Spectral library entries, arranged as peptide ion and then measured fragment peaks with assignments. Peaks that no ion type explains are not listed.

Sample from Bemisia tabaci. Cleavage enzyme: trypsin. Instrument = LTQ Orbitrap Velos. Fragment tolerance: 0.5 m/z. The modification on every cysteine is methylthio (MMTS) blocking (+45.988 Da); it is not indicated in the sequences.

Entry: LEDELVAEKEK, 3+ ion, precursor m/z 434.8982
  530.7 999 y9++
  595.4 650 y10++
  586.5 200 y10-H2O++ or y5-H2O+
  215.2 146 a2+
  604.3 139 y5+
  243.2 111 b2+
  600.2 74 b5+
  533.2 51 y4+
  473.3 42 y8++
  605.3 32 y5+ isotope
  703.4 31 y6+
  601.2 18 b5+ isotope
  534.2 12 y4+ isotope
  704.4 10 y6+ isotope
P(correct): 99%

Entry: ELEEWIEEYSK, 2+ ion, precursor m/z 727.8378
  655.3 999 y5+
  768.3 819 y6+
  954.4 776 y7+
  669.2 466 b5-H2O+
  526.2 373 y4+
  1083.3 361 y8+
  782.4 281 b6-H2O+
  483.2 235 b4-H2O+
  1212.4 235 y9+
  687.3 166 b5+
  800.3 159 b6+
  929.3 106 b7+
  637.3 102 y5-H2O+
  911.4 96 b7-H2O+
  1058.3 88 b8+
  1221.4 67 b9+
P(correct): 99%

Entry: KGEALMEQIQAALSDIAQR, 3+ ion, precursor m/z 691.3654
  636.0 999 b12++
  487.4 473 y4+
  802.4 387 y7+
  850.1 372 b16++
  885.6 365 b17++
  944.5 315 y9+
  602.3 307 y5+
  949.8 292 b18++
  600.5 259 b11++
  873.4 244 y8+
  735.8 207 b14++
  488.3 194 y4+ isotope
  603.4 149 y5+ isotope
  630.4 146 b6+
  803.5 137 y7+ isotope
  1000.5 117 b9+
  874.5 115 y8+ isotope
P(correct): 99%

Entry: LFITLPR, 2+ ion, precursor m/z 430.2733
  599.4 999 y5+
  261.2 398 b2+
  486.4 394 y4+
  233.2 259 a2+
  421.6 200 parent-H2O++
  374.4 159 b3+
  600.3 90 y5+ isotope
  385.5 76 y3+
  272.3 57 y2+
  475.3 51 b4+
  300.4 46 y5++
  588.4 35 b5+
  487.4 30 y4+ isotope
  746.4 26 y6+
  375.4 10 b3+ isotope
P(correct): 99%

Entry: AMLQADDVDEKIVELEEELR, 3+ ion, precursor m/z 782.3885
  951.5 999 y16++
  715.1 837 b13++ or y18+++
  1072.2 765 y18++
  1015.6 690 y17++
  917.3 593 y7+
  916.1 540 y15++
  675.3 437 y5+
  1016.4 335 y8+
  546.2 251 y4+
  665.4 211 b12++
  918.4 208 y7+ isotope
  1029.5 175 b18++
  1086.1 174 b19++
  900.5 167 b16++
  1017.4 159 y8+ isotope
  858.5 152 y14++
  788.4 138 y6+
  608.9 134 b11++
  801.2 124 y13++
  965.1 104 b17++
  751.6 104 y12++
  844.5 103 b8+
  693.9 102 y11++
  1088.4 92 b10+
  676.4 77 y5+ isotope
  547.3 75 y4+ isotope
  789.5 68 y6+ isotope
  629.3 61 y10++
  1428.6 61 b13+
  899.4 57 y7-H2O+
  444.3 54 b4+
  630.3 51 b6+
  1329.5 50 b12+
P(correct): 99%